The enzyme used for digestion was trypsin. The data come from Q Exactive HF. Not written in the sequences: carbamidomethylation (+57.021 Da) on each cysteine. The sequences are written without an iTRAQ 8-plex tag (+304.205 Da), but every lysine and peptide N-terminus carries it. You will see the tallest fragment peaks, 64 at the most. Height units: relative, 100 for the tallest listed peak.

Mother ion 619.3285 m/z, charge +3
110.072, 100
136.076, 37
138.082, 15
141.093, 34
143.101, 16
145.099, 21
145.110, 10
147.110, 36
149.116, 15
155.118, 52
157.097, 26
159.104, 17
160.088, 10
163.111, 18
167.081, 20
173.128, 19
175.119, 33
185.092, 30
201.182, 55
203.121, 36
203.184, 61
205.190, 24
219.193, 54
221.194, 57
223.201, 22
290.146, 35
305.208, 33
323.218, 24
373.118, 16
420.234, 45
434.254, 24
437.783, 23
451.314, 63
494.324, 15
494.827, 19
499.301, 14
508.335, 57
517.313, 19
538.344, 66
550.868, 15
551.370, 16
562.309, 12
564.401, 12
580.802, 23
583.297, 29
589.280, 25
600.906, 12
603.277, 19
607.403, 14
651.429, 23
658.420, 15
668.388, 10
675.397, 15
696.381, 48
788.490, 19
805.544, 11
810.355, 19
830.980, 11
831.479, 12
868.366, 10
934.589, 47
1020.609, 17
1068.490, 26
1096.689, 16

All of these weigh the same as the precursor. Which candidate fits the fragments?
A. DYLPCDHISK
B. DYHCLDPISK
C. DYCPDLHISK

Choose A, DYLPCDHISK. A count of matched b and y ions gives 10 for A, 6 for B and 8 for C.

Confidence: 99%
What each peak is:
- y1, 451.314
- y2, 538.344
- y3, 651.429
- y4, 788.490
- y7^2, 580.802
- b1, 420.234
- b2, 583.297
- b3, 696.381
- b6, 1068.490
- b7^2, 603.277
- a3, 668.388
- imm(H), 110.072
- imm(Y), 136.076
- tag ion, 305.208